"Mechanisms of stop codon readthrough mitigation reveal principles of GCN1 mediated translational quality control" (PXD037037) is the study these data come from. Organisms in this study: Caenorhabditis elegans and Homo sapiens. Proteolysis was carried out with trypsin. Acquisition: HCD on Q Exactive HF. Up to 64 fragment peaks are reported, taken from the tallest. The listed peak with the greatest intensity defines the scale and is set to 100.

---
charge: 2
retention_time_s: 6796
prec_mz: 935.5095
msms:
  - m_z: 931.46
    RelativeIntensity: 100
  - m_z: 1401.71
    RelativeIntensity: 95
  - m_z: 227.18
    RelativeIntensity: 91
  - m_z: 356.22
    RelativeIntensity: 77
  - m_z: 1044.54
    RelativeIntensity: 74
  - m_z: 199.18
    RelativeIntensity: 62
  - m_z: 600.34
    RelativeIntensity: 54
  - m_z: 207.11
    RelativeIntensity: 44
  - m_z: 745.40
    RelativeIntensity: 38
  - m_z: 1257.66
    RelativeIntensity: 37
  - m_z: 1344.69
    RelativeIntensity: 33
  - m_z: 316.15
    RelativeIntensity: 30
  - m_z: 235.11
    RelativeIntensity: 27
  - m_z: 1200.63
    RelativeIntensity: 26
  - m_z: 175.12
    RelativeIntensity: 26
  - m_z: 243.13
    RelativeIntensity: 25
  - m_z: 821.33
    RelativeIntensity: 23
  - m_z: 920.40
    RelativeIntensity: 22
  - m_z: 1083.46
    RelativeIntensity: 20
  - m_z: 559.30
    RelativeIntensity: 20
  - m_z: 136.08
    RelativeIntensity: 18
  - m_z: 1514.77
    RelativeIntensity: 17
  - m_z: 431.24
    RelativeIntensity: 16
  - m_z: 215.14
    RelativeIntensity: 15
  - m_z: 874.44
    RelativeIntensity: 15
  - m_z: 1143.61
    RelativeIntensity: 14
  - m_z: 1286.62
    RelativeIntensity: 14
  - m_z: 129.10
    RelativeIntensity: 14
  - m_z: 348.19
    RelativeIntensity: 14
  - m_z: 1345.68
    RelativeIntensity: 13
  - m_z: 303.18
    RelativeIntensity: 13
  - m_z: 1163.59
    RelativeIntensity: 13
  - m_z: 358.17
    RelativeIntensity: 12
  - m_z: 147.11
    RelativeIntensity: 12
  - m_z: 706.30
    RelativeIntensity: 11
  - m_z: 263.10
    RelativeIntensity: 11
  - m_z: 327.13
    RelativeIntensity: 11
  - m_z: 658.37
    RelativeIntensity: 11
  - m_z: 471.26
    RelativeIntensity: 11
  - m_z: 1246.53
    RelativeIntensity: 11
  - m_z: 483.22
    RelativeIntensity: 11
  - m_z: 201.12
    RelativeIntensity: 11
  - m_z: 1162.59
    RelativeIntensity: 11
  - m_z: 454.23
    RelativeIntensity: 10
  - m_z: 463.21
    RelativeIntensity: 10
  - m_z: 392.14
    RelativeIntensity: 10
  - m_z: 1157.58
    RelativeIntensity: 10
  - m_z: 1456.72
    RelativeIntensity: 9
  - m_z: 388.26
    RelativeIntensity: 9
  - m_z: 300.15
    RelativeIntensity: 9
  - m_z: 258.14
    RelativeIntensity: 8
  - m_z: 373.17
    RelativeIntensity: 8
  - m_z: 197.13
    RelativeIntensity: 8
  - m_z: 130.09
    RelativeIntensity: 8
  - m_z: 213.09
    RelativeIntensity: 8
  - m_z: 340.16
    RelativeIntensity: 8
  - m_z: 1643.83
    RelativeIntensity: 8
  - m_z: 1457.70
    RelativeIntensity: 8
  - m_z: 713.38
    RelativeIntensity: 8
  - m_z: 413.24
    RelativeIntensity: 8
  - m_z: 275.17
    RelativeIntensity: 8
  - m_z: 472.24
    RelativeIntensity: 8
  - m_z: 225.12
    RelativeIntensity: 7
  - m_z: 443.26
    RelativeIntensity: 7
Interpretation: ILEIGSGGVIGESVQQQR
Reliability: 99%
Runners-up: none
Modified residues: none | Chemical formula: C79H136N24O28 | Calculated monoisotopic mass: 1868.9956 Da | Error: +4.7 ppm | Intensity explained: 62% | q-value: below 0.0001 | Protein match: Nucleoporin_N domain-containing protein (npp-8, Q95Y15) | Position in protein: 1205-1222 | Taxon: Caenorhabditis elegans | Neutral mass: 1869.004 Da | Order not shown by the fragments: none
Peak identities: y1 (175.12), a2 (199.18), internal LE-CO (215.14), internal LE-H2O (225.12), b2 (227.18), internal LE (243.13), internal IGS (258.14), internal EIG (300.15), y2 (303.18), internal ESV (316.15), b3 (356.22), internal GESV (373.17), internal LEIG (413.24), y3 (431.24), y4 (559.30), y5 (658.37), y6 (745.40), y7 (874.44), y8 (931.46), y9 (1044.54), y10 (1143.61), y11 (1200.63), y12 (1257.66), y13 (1344.69), y14 (1401.71), y16 (1643.83)
Probably co-isolated: SFFDEYYVDNEDGSGK [z=2] - y1 (147.11), b2 (235.11), y4 (348.19), y5 (463.21), y8 (821.33), y9 (920.40), y10 (1083.46)